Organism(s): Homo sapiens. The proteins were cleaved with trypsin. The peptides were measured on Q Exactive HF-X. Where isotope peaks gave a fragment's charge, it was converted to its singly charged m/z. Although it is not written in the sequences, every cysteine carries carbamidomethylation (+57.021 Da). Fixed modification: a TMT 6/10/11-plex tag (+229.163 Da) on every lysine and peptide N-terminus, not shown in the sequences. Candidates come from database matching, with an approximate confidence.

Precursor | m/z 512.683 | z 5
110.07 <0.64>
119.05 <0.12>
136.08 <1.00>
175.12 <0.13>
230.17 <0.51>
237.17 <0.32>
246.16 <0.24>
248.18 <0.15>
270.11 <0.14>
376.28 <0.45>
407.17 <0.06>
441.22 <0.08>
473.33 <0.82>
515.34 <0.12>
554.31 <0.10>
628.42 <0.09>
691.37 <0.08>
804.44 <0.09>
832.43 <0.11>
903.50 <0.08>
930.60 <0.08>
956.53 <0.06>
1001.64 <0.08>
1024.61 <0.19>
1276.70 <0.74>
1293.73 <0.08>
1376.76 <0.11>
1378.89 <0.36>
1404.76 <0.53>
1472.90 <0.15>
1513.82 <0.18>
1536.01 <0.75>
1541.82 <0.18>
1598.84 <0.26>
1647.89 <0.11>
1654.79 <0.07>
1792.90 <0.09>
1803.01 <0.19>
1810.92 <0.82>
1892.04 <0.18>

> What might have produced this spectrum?
* TLKEACDQHGPDLYPK 0.99

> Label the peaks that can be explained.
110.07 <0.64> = imm H
119.05 <0.12> = unassigned
136.08 <1.00> = imm Y
175.12 <0.13> = unassigned
230.17 <0.51> = whole tag
237.17 <0.32> = y2^2
246.16 <0.24> = unassigned
248.18 <0.15> = unassigned
270.11 <0.14> = GPD internal
376.28 <0.45> = y1
407.17 <0.06> = HGPD internal
441.22 <0.08> = unassigned
473.33 <0.82> = y2
515.34 <0.12> = unassigned
554.31 <0.10> = unassigned
628.42 <0.09> = unassigned
691.37 <0.08> = unassigned
804.44 <0.09> = unassigned
832.43 <0.11> = unassigned
903.50 <0.08> = unassigned
930.60 <0.08> = b4
956.53 <0.06> = unassigned
1001.64 <0.08> = b5
1024.61 <0.19> = unassigned
1276.70 <0.74> = b7
1293.73 <0.08> = unassigned
1376.76 <0.11> = a8
1378.89 <0.36> = unassigned
1404.76 <0.53> = b8
1472.90 <0.15> = unassigned
1513.82 <0.18> = a9
1536.01 <0.75> = unassigned
1541.82 <0.18> = b9
1598.84 <0.26> = b10
1647.89 <0.11> = unassigned
1654.79 <0.07> = unassigned
1792.90 <0.09> = b12-H2O
1803.01 <0.19> = unassigned
1810.92 <0.82> = b12
1892.04 <0.18> = unassigned